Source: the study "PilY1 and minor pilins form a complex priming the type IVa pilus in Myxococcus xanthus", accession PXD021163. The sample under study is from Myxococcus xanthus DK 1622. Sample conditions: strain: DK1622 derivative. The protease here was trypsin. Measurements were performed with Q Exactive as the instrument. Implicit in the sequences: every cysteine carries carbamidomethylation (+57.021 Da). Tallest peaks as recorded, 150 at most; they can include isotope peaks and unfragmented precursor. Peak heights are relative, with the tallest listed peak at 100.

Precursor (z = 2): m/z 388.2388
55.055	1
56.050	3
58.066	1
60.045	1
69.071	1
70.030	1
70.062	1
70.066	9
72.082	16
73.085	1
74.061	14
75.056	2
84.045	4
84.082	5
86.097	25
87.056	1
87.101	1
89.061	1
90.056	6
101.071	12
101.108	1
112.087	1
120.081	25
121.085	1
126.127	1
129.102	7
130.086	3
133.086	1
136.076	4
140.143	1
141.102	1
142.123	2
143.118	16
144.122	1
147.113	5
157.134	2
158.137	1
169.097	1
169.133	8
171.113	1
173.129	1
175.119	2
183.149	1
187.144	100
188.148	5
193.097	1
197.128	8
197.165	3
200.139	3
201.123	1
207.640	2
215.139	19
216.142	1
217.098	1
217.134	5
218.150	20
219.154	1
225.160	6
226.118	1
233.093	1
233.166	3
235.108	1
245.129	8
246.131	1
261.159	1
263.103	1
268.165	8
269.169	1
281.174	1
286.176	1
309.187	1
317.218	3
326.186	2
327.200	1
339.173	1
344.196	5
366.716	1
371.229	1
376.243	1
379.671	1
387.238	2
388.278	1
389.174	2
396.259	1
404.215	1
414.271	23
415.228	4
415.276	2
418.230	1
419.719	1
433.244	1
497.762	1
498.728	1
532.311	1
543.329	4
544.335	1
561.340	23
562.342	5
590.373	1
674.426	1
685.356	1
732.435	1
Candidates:
  TLFPVAK	0.99
PTMs: none | Calculated monoisotopic mass: 774.4640 Da | Error: -1.2 ppm | Protein: Small ribosomal subunit protein bS6 (rpsF, Q1D291) | Position in protein: 57-63 | Observed mass: 774.463 Da | Order not shown by the fragments: none
Annotation: 70.066 = immonium P | 72.082 = immonium V | 73.085 = immonium V M+1 | 74.061 = a1+ | 84.082 = immonium K-NH3 | 86.097 = immonium L/I | 87.101 = immonium L/I M+1 | 101.108 = immonium K | 120.081 = immonium F | 121.085 = immonium F M+1 | 129.102 = y1-H2O+ | 130.086 = y1-NH3+ | 143.118 = internal-VA-CO | 144.122 = internal-VA-CO M+1 | 147.113 = y1+ | 171.113 = internal-VA | 187.144 = a2+ | 188.148 = a2+ M+1 | 197.128 = b2-H2O+ | 200.139 = y2-H2O+ | 201.123 = y2-NH3+ | 207.640 = y4++ | 215.139 = b2+ | 216.142 = b2+ M+1 | 217.134 = internal-FP-CO | 218.150 = y2+ | 219.154 = y2+ M+1 | 233.166 = internal-LF-CO | 245.129 = internal-FP | 246.131 = internal-FP M+1 | 261.159 = internal-LF | 268.165 = internal-PVA | 269.169 = internal-PVA M+1 | 281.174 = y5++ | 317.218 = y3+ | 344.196 = b3-H2O+ | 396.259 = y4-H2O+ | 414.271 = y4+ | 415.276 = y4+ M+1 | 561.340 = y5+ | 562.342 = y5+ M+1 | 674.426 = y6+